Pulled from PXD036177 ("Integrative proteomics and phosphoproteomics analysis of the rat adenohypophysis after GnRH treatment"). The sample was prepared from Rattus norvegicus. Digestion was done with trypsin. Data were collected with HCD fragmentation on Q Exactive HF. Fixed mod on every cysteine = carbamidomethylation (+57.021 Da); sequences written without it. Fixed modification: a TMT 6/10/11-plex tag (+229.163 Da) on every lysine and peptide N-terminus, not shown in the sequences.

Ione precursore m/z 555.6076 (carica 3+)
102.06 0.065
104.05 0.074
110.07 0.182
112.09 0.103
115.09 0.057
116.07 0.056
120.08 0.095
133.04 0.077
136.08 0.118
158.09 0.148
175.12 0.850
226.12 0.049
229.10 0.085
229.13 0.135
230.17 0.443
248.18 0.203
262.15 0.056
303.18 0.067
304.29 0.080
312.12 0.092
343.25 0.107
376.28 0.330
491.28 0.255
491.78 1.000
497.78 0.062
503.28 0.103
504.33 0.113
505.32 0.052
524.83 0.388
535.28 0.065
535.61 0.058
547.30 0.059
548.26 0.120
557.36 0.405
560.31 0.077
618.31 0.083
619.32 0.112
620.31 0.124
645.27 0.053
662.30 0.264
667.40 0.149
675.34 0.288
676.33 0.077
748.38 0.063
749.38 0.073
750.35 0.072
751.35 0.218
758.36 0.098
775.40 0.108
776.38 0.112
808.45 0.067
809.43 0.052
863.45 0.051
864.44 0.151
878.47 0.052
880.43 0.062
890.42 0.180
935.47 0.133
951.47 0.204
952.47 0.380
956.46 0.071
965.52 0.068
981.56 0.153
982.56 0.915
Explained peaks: 104.05 [immonium M]; 112.09 [immonium R-NH3]; 133.04 [immonium C(cam)]; 158.09 [y1-NH3]; 175.12 [y1]; 230.17 [tag ion]; 303.18 [y2]; 343.25 [b1]; 503.28 [b2]; 548.26 [y4]; 560.31 [b3]; 645.27 [y5-NH3]; 662.30 [y5]; 675.34 [b4]; 748.38 [a5]; 758.36 [b5-H2O]; 775.40 [y6]; 776.38 [b5]; 890.42 [b6]
Match: LCGDTNLNNMQR
Probability: 99%
Lower-ranked matches: -
Matched intensity: 31%
Backbone bonds with an ion: 10 of 11
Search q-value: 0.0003
Observed mass: 1663.801 Da